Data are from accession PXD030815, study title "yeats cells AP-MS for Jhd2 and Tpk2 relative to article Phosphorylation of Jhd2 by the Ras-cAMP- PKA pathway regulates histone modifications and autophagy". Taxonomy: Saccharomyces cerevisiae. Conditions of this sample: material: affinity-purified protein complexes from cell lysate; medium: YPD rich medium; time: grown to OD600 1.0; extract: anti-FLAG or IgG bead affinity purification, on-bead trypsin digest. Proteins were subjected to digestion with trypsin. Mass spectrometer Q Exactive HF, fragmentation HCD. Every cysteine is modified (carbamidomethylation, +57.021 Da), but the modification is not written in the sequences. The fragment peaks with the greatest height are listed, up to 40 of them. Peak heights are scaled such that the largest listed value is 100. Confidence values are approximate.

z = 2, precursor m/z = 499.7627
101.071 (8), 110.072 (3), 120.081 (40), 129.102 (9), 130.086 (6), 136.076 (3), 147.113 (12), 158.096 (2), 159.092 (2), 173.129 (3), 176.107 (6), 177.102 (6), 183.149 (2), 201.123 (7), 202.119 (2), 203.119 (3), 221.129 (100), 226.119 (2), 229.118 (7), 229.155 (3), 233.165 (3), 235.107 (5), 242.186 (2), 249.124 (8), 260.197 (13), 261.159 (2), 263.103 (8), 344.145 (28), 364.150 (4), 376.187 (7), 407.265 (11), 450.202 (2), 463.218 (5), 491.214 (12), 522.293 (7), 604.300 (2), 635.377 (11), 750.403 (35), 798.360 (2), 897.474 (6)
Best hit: TFDLDFLK
Confidence in the match: 99%
Molecular formula: C48H71N9O14
Monoisotopic mass: 997.5120 Da
Share of listed intensity explained: 86%
Bonds covered: 7 of 7
Order not fixed by the main ion series: none
Interpreted peaks: a2+ (221.129), F immonium (120.081), y6+ (750.403), internal DLD (344.145), y2+ (260.197), internal FDLD (491.214), y1+ (147.113), y3+ (407.265), y5+ (635.377), y1-H2O+ (129.102), internal FD (263.103), b2+ (249.124), internal DL (229.118), internal DL-CO (201.123), y4+ (522.293), internal FDL (376.187), y1-NH3+ (130.086), y7+ (897.474), internal FD-CO (235.107), b3+ (364.150), internal FL-CO (233.165), y2-H2O+ (242.186), internal FL (261.159)